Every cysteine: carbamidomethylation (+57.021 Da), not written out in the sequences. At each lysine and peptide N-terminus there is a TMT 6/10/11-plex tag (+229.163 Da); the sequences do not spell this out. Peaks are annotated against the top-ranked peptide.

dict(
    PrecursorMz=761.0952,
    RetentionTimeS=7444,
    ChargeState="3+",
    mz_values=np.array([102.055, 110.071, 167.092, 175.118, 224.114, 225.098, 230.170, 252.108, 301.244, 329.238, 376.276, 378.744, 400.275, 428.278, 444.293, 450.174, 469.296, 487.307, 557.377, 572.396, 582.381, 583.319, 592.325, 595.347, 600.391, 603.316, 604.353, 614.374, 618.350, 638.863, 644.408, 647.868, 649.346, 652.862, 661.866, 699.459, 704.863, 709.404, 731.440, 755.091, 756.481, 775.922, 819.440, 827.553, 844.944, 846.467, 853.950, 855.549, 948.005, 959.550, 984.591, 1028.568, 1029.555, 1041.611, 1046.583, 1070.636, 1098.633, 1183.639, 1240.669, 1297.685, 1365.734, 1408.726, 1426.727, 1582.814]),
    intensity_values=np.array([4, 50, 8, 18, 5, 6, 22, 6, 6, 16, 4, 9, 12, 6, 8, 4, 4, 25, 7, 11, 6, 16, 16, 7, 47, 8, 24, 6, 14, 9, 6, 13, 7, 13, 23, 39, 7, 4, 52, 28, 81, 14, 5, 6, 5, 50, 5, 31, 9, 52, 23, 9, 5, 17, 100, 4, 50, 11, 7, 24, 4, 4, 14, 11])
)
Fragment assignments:
* 175.12 = y1
* 444.29 = y4
* 557.38 = y5
* 644.41 = y6
* 731.44 = y7
* 846.47 = y8
* 959.55 = y9
* 1046.58 = y10
* 1183.64 = y11
* 592.33 = y11(2+)
* 1240.67 = y12
* 1297.69 = y13
* 649.35 = y13(2+)
* 1426.73 = y14
* 1582.81 = y16
* 329.24 = b1
* 400.28 = b2
* 487.31 = b3
* 600.39 = b4
* 699.46 = b5
* 756.48 = b6
* 855.55 = b7
* 984.59 = b8
* 1041.61 = b9
* 1098.63 = b10
* 618.35 = b11(2+)
* 661.87 = b12(2+)
* 775.92 = b14(2+)
* 819.44 = b15(2+)
* 948.01 = b18(2+)
* 1028.57 = y10-H2O
* 1029.56 = y10-NH3
* 583.32 = y11-H2O(2+)
* 1408.73 = y14-H2O
* 704.86 = y14-H2O(2+)
* 469.30 = b3-H2O
* 582.38 = b4-H2O
* 652.86 = b12-H2O(2+)
* 709.40 = b13-H2O(2+)
* 853.95 = b16-H2O(2+)
* 301.24 = a1
* 572.40 = a4
* 827.55 = a7
* 1070.64 = a10
* 755.09 = parent-H2O(3+)
* 225.10 = int HS
* 252.11 = int GGH
* 102.06 = Imm-E
* 110.07 = Imm-H
* 230.17 = cleaved tag
Proposed peptide: VASLVGVEGGHSIDSSLGVLR [confident, 99%]
PTMs: only the fixed ones
Elemental formula: C96[13C]4H170N27[15N]O32
Error: -0.1 ppm
Cleavages seen: 19 of 20
Residues whose order the peaks leave open: V19-L20

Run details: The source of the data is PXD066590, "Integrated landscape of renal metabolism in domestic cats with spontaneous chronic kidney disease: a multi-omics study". The sample analysed here came from Felis catus. Experimental condition: material: kidney medulla. enzyme=trypsin. The instrument in this experiment was Orbitrap Fusion Lumos.